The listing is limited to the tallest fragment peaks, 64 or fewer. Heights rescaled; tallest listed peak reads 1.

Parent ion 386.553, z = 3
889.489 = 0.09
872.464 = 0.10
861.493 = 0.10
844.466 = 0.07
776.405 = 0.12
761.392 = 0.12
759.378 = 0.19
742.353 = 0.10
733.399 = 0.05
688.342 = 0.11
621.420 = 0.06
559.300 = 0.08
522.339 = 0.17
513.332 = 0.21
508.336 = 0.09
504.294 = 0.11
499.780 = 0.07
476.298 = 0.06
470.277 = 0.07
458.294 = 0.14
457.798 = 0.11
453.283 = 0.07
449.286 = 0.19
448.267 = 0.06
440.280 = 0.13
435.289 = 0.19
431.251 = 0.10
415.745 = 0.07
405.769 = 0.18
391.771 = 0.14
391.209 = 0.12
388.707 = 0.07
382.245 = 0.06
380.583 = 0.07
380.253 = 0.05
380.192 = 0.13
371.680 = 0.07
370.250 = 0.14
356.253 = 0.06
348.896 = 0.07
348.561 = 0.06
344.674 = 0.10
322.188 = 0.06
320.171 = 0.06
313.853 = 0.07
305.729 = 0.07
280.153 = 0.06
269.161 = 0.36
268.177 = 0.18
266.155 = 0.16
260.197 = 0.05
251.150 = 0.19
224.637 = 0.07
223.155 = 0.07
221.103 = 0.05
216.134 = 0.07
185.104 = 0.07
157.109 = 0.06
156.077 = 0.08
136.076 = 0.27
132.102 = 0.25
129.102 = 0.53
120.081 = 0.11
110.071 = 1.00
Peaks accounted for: 132.102 [y1]; 269.161 [y2]; 382.245 [y3]; 453.283 [y4]; 448.267 [b3]; 224.637 [b3^2+]; 776.405 [b6]; 388.707 [b6^2+]; 889.489 [b7]; 251.150 [y2-H2O]; 268.177 [b2-NH3]; 559.300 [b4-NH3]; 280.153 [b4-NH3^2+]; 688.342 [b5-NH3]; 344.674 [b5-NH3^2+]; 759.378 [b6-NH3]; 380.192 [b6-NH3^2+]; 872.464 [b7-NH3]; 861.493 [a7]; 320.171 [internal RY]; 322.188 [internal ALH]; 110.071 [imm. H]; 136.076 [imm. Y]
Match: KRYQEALHL (confidence 99%)
Modifications: none
Explained intensity: 46%
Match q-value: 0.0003
Residues whose order the peaks leave open: K1-Y3, Q4-E5

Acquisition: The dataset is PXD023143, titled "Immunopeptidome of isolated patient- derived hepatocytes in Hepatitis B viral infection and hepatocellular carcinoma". The biological source of the sample is Homo sapiens. Sample preparation did not include digestion with a protease. Instrument and fragmentation method: Orbitrap Fusion Lumos, HCD.